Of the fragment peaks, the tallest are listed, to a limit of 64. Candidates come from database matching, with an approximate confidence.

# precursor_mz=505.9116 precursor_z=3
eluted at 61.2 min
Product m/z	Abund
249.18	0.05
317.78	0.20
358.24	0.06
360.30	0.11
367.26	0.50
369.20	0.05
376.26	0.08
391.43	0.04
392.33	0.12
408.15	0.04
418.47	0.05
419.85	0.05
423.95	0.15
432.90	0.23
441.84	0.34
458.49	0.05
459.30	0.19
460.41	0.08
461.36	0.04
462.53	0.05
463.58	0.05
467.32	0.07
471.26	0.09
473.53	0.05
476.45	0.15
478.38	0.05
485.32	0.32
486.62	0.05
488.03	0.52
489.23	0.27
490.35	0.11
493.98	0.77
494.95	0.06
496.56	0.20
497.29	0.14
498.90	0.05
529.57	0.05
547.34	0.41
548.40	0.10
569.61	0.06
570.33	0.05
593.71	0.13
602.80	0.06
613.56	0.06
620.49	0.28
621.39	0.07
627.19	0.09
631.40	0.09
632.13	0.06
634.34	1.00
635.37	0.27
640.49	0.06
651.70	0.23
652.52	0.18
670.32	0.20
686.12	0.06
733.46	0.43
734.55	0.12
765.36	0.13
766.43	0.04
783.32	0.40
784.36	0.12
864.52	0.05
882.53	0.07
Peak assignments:
- y6, 634.34
- y7 2+, 367.26
- y7, 733.46
- y5, 547.34
- b6, 783.32
- b7 2+, 441.84
- b8 2+, 485.32
- y11 2+, 620.49
- y6 iso1, 635.37
- b7-H2O 2+, 432.90
- b5, 670.32
- y6 2+, 317.78
- y8 2+, 423.95
- b8-H2O 2+, 476.45
- b6-H2O, 765.36
- y7 iso1, 734.55
- b6 2+, 392.33
- b6 iso1, 784.36
- y5 iso1, 548.40
- b7, 882.53
- a2, 249.18
- b6-H2O iso1, 766.43
Matches:
  EFTEYIVSGDLDK, probability 0.99
Monoisotopic mass: 1514.7141 Da | Error: -0.7 ppm | Share of listed intensity explained: 55% | Backbone bonds with an ion: 5 of 12 | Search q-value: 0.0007 | Source protein: DUF3048 domain-containing protein (SAMN02745229_01244, A0A1M5X2G3) | Species: Butyrivibrio fibrisolvens | Neutral mass: 1514.713 Da | Residues whose order the peaks leave open: E1-F2, T3-Y5, G9-K13

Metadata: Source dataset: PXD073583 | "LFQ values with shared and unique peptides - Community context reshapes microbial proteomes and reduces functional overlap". Conditions of this sample: medium: YCFA medium. The protease used was trypsin. Which fragmentation method? CID. The fragment scans are low resolution (about ±0.5 m/z).